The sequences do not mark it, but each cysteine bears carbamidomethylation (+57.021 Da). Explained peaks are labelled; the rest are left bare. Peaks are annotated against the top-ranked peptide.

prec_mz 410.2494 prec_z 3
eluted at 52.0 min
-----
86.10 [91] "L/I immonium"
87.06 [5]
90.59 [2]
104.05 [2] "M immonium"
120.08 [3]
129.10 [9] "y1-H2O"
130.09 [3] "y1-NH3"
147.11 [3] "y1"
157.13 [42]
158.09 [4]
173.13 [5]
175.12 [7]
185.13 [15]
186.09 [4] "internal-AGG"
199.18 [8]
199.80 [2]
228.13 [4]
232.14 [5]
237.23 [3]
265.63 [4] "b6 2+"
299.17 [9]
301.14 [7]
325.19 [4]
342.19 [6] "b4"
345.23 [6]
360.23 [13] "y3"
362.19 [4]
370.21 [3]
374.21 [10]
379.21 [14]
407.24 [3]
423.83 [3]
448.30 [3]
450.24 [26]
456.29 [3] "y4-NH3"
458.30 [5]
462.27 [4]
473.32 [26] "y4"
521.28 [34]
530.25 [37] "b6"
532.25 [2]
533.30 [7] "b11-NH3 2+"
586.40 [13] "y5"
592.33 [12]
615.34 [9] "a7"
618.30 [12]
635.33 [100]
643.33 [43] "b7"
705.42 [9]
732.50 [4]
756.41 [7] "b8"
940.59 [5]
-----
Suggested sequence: RAGGMGLILGRK
Est. probability: 99%
Modified residues: none
Molecular formula: C52H97N19O13S
Theoretical neutral mass: 1227.7234 Da
Error: +2.4 ppm
Explained intensity: 42%
Bond coverage: 6 of 11
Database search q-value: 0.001
Neutral mass: 1227.726 Da

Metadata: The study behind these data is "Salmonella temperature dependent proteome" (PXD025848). In terms of species, the sample is from Salmonella enterica subsp. enterica serovar Typhimurium str. 14028S. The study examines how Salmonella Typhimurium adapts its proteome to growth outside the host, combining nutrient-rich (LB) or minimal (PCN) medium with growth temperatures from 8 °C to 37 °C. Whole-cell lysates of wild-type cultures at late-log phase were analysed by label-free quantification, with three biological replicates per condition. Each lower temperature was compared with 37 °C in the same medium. Sample conditions: strain: 14028s (NCTC 12023); genotype: wild type; material: whole cell lysate; treatment: growth temperature 20 °C; medium: LB medium. Protein cleavage by trypsin. Note that the instrument was Q Exactive.